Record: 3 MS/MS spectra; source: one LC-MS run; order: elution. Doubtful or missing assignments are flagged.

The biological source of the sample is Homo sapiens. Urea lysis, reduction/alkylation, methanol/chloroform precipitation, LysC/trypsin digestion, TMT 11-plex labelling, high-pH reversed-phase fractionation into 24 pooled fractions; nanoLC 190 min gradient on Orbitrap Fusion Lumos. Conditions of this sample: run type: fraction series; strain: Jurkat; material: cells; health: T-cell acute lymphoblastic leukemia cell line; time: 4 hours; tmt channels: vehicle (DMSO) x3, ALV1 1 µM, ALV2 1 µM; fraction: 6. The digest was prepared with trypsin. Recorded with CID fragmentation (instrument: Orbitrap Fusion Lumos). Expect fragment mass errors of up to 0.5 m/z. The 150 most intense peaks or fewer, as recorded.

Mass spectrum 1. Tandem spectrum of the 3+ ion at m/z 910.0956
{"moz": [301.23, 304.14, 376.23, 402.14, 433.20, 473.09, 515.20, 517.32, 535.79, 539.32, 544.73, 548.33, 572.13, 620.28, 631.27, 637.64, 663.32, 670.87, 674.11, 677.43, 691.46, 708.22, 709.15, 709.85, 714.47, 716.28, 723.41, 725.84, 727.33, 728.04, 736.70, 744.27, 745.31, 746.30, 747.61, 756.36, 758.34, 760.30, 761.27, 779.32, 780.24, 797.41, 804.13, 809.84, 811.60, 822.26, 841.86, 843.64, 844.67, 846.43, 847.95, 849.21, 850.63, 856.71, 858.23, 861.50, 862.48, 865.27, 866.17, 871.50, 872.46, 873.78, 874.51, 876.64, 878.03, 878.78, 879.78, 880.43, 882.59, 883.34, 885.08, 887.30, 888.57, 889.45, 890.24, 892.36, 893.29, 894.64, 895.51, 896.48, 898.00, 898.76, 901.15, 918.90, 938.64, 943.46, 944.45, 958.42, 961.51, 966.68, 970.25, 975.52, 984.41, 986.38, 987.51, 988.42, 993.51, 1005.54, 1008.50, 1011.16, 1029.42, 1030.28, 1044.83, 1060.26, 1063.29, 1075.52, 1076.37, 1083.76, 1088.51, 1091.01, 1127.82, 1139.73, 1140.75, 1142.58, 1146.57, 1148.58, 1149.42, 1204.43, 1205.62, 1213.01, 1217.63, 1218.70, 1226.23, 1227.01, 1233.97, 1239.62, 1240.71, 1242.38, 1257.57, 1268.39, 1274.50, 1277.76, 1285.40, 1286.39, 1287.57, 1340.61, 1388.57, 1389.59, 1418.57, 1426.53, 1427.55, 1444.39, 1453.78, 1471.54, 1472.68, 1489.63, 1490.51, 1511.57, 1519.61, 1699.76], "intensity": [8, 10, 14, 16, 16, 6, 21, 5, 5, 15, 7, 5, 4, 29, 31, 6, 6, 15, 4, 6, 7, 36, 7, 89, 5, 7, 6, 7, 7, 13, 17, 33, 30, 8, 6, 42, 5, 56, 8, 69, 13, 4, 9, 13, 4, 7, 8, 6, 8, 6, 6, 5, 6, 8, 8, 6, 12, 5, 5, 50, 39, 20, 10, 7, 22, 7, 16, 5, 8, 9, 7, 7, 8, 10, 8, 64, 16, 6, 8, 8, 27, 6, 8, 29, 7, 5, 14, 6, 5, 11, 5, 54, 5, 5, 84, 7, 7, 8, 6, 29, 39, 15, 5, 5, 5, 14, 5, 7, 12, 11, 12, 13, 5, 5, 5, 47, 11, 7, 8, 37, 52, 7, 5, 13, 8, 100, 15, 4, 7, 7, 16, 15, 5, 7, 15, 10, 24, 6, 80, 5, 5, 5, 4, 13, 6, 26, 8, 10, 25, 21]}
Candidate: (+229.16)-AS(+27.99)TNIQDTEGNTPLHLAC(+57.02)DEER
Conf.: possible
Other contenders: (+229.16)-AST(+27.99)NIQDTEGNTPLHLAC(+57.02)DEER, unlikely
These differ only in where the modification sits.
Protein's organism: Homo sapiens
What each peak is for the first candidate:
m/z 1239.62: y10
m/z 987.51: b7
m/z 779.32: y6
m/z 892.36: y7
m/z 975.52: b16(2+)
m/z 1217.63: b9
m/z 871.50: y15(2+)
m/z 1148.58: b19(2+)
m/z 756.36: y13(2+)
m/z 1029.42: y8
m/z 1213.01: b20(2+)
m/z 708.22: y5
m/z 744.27: b5
m/z 631.27: b4
m/z 918.90: b15(2+)
m/z 1011.16: b17(2+)
m/z 1489.63: b12
m/z 1388.57: b11
m/z 1699.76: b14
m/z 515.20: y8(2+)
m/z 433.20: y3
m/z 893.29: y7 iso1
m/z 1274.50: b10
m/z 1277.76: b21(2+)
m/z 1240.71: y10 iso1
m/z 670.87: y11(2+)
m/z 1030.28: y8 iso1
m/z 1139.73: b19-18(2+)
m/z 728.04: y12(2+)
m/z 780.24: y6 iso1
m/z 862.48: y15-18(2+)
m/z 1088.51: b8
m/z 966.68: b16-18(2+)
m/z 1091.01: b18(2+)
m/z 1340.61: y11
m/z 304.14: y2
m/z 1511.57: y13
m/z 1490.51: b12 iso1
m/z 1205.62: y21-18(2+)
m/z 301.23: b1
m/z 1218.70: b9 iso1
m/z 709.15: y5 iso1
m/z 1257.57: b10-17
m/z 727.33: b5-17
m/z 988.42: b7 iso1
m/z 1389.59: b11 iso1
m/z 517.32: b3
m/z 1142.58: y9
m/z 548.33: y4

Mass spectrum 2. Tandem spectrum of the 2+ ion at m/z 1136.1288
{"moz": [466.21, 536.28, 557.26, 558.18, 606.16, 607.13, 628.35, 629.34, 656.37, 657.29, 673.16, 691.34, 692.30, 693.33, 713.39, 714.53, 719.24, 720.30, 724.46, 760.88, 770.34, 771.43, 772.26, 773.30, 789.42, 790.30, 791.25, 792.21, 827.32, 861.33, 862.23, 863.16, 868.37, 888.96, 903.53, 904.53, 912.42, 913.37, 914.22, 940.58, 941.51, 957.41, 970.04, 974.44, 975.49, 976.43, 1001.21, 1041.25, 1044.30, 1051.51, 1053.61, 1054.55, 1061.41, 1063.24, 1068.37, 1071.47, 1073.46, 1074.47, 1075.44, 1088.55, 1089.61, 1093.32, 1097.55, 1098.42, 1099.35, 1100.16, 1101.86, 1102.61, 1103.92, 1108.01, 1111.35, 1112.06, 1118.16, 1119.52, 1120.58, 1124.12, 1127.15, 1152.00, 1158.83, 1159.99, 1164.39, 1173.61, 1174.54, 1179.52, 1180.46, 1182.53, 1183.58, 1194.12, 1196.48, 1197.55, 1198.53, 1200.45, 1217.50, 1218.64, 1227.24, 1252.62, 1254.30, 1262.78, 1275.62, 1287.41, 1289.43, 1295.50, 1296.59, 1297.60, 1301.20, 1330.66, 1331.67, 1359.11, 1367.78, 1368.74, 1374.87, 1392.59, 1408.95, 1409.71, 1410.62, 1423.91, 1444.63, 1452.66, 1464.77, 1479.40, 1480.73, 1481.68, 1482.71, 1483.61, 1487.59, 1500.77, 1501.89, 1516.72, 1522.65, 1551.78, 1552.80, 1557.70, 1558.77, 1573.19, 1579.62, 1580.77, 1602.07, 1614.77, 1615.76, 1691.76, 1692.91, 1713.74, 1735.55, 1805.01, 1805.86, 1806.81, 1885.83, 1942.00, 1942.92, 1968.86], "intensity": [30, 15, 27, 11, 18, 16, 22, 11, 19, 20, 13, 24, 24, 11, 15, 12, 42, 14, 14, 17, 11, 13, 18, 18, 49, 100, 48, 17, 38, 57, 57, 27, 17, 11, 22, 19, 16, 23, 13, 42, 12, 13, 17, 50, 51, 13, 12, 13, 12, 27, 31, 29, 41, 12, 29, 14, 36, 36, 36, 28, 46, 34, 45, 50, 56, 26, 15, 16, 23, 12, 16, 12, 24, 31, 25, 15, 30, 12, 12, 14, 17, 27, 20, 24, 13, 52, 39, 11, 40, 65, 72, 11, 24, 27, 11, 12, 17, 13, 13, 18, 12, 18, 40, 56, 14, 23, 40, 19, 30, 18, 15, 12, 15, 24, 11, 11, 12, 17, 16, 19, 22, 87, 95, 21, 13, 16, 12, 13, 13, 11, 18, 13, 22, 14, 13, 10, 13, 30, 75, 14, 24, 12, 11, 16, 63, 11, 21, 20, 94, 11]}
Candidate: (+229.16)-VGGGGVGGGLLENANPLIYQR via the M+1 peak
Conf.: probable
Other contenders: (+229.16)-VGGGGVGGGLLEN(+0.98)ANPLIYQR, unlikely
The extra dalton could be deamidation or an isotope peak.
Theoretical neutral mass: 2269.2382 Da | Bonds covered: 15 of 20 | Protein's organism: Homo sapiens
What each peak is for the first candidate:
m/z 1481.68: b15
m/z 1182.53: b12
m/z 974.44: y8
m/z 789.42: y6
m/z 940.58: b10
m/z 1296.59: b13
m/z 1183.58: b12 iso1
m/z 827.32: b9
m/z 1053.61: b11
m/z 1614.77: y15
m/z 466.21: y3
m/z 1088.55: y9
m/z 557.26: b5
m/z 692.30: y5
m/z 1217.50: y10
m/z 1330.66: y11
m/z 903.53: y7
m/z 628.35: a6
m/z 1942.00: y20
m/z 656.37: b6
m/z 1805.01: b18
m/z 1500.77: y13
m/z 713.39: b7
m/z 1691.76: b17
m/z 1071.47: y9-17
m/z 1557.70: y14
m/z 957.41: y8-17
m/z 1501.89: y13 iso1
m/z 941.51: b10 iso1
m/z 1713.74: y16
m/z 693.33: y5 iso1
m/z 770.34: b8
m/z 558.18: b5 iso1

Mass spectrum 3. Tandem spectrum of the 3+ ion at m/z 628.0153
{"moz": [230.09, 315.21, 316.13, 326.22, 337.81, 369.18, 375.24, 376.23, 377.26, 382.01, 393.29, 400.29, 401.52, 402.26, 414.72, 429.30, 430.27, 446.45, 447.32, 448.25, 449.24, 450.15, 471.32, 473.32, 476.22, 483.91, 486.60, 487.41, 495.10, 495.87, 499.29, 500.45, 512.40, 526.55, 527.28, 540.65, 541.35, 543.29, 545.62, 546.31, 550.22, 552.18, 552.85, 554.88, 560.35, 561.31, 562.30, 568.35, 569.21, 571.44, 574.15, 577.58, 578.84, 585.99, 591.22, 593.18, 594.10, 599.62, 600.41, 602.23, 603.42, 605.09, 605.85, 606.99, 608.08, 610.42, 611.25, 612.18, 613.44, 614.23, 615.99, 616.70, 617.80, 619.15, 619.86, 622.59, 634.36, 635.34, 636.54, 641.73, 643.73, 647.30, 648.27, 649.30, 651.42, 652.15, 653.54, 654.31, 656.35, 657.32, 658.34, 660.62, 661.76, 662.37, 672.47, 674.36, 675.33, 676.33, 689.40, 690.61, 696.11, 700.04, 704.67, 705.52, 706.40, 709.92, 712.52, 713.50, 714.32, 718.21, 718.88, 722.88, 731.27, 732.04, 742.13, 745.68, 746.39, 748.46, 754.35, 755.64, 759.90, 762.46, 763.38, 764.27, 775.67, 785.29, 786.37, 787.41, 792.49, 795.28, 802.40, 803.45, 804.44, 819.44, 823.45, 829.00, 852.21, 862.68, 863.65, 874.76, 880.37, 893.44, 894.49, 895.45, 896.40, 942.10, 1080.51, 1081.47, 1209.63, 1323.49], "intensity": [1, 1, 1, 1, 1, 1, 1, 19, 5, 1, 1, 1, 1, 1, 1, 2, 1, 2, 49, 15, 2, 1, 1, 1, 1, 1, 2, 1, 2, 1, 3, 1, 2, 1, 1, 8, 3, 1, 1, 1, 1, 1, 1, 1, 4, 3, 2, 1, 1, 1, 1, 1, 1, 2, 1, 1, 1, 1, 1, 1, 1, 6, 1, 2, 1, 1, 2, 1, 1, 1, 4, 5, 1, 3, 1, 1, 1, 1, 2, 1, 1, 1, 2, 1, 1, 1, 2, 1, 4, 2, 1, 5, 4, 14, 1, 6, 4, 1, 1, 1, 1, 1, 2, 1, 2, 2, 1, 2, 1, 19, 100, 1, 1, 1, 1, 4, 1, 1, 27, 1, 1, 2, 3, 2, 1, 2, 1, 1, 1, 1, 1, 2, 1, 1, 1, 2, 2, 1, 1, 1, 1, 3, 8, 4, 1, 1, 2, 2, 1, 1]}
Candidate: (+229.16)-AVAYQ(+0.98)MWQNLAK(+229.16)
Conf.: probable
Other contenders: none
Theoretical neutral mass: 1881.0224 Da | Bonds covered: 6 of 11 | Protein's organism: Homo sapiens
What each peak is:
m/z 447.32: y2
m/z 754.35: b11(2+)
m/z 718.21: b10(2+)
m/z 376.23: y1
m/z 448.25: y2 iso1
m/z 540.65: b7(2+)
m/z 894.49: b6
m/z 674.36: y4
m/z 377.26: y1 iso1
m/z 895.45: b6 iso1
m/z 656.35: y4-18
m/z 763.38: b5
m/z 657.32: y4-18 iso1
m/z 764.27: b5 iso1